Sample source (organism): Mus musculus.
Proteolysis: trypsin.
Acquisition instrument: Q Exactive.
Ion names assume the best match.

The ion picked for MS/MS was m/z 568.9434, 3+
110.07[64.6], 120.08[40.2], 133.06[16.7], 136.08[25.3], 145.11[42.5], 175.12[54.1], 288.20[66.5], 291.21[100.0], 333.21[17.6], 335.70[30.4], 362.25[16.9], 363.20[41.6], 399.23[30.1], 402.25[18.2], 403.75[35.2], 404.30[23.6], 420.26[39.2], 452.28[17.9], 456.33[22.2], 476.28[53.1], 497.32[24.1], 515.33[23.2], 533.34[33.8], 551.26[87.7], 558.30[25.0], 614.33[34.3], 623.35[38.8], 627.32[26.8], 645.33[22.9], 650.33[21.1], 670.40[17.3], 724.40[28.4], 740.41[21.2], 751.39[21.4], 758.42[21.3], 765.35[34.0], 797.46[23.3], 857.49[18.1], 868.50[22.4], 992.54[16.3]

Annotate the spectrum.
175.12 (y1); 363.20 (y3); 476.28 (y4); 623.35 (y5); 724.40 (y6); 551.26 (b3); 650.33 (b4); 765.35 (b5); 120.08 (F immonium); 136.08 (Y immonium); 145.11 (intact tag)

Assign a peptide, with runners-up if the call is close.
- [+144.1021]-YQDVDSETFISTR, confident

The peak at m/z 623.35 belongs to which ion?
m/z: 623.35 | Ion: y5 | Description: the last 5 residues (FISTR), charge 1+

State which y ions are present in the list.
y1, y3, y4, y5 and y6.

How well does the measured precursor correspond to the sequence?
Expected m/z 568.9448; deviation -2.4 ppm.